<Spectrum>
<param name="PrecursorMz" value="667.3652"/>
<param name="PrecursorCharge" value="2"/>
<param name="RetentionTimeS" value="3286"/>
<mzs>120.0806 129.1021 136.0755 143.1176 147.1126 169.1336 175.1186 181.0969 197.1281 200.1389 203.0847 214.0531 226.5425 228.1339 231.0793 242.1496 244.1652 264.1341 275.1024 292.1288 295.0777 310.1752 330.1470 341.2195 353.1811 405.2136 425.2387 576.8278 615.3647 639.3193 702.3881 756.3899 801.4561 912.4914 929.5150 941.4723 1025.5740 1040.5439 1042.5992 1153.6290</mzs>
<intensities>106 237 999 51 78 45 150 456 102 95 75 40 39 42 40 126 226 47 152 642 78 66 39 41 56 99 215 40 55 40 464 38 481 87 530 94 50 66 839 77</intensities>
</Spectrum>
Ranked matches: {"YQLQVSNNLVR": "very strong"}
Modifications: none
Formula: C58H96N18O18
Error: +0.6 ppm
Intensity explained: 69%
Cleavages seen: 5 of 10
Organism: Fervidobacterium pennivorans
Residues whose order the peaks leave open: Y1-Q2, S6-V10
Marked peaks: 175.12 y1; 702.39 y6; 801.46 y7; 929.52 y8; 1042.60 y9; 292.13 b2; 405.21 b3; 912.49 y8-NH3; 1025.57 y9-NH3; 1153.63 y10-NH3; 576.83 y10-H2O(2+); 275.10 b2-NH3; 264.13 a2; 200.14 QV-CO internal; 228.13 QV internal; 242.15 QL internal; 341.22 LQV internal; 136.08 Imm-Y

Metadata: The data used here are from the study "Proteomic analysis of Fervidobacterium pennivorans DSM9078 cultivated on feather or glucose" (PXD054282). Sample source (organism): Fervidobacterium pennivorans DSM 9078. Peptides were generated by digestion with trypsin. The mass spectrometer used for acquisition was Orbitrap Exploris 480.